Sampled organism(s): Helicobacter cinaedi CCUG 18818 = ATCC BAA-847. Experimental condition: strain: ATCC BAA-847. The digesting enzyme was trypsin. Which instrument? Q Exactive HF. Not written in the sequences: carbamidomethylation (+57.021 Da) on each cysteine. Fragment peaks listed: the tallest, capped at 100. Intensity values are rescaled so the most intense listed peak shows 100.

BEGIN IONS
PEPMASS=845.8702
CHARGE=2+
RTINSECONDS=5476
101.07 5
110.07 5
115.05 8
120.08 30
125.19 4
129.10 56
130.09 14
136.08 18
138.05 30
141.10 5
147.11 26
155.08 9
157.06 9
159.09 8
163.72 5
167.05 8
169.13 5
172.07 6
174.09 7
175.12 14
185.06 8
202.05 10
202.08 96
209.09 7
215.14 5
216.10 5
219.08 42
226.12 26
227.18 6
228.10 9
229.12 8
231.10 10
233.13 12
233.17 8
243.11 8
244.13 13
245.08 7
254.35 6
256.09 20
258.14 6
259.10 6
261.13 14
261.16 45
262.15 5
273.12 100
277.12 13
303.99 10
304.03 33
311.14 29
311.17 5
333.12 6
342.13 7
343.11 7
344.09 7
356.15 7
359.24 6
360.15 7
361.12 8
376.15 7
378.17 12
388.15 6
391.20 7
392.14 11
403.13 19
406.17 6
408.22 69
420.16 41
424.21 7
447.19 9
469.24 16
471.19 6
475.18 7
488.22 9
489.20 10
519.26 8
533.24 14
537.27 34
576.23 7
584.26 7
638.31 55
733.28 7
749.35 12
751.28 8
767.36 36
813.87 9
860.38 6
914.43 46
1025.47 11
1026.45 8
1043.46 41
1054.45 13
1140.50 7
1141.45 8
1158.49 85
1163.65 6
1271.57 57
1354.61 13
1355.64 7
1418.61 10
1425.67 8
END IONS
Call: SNAM(ox)LDEFETEFNK
Conf.: 99%
Formula: C72H107N17O28S; Mass error: +3.9 ppm; Share of listed intensity explained: 72%; From protein: Universal stress family protein (HCBAA847_1891, A0AAI8MP55); Precursor neutral mass: 1689.726 Da
Peak identities:
147.11	y1
261.16	y2
408.22	y3
537.27	y4
638.31	y5
767.36	y6
914.43	y7
1043.46	y8
1158.49	y9
1271.57	y10
1418.61	y11
202.08	b2
273.12	b3
420.16	b4
533.24	b5
129.10	y1-H2O
130.09	y1-NH3
244.13	y2-NH3
391.20	y3-NH3
519.26	y4-H2O
749.35	y6-H2O
1025.47	y8-H2O
1026.45	y8-NH3
1140.50	y9-H2O
1141.45	y9-NH3
1354.61	y11-CH4SO
185.06	b2-NH3
256.09	b3-NH3
356.15	b4-CH4SO
403.13	b4-NH3
469.24	b5-CH4SO
584.26	b6-CH4SO
860.38	b8-CH4SO
174.09	a2
813.87	precursor-CH4SO 2+
219.08	AM(ox) internal
229.12	LD internal
231.10	ET internal
233.13	M(ox)L-CO internal
245.08	DE internal
261.13	M(ox)L internal
277.12	EF internal
333.12	NAM(ox) internal
376.15	M(ox)LD internal
378.17	FET internal
392.14	DEF internal
447.19	AM(ox)LD internal
120.08	F immonium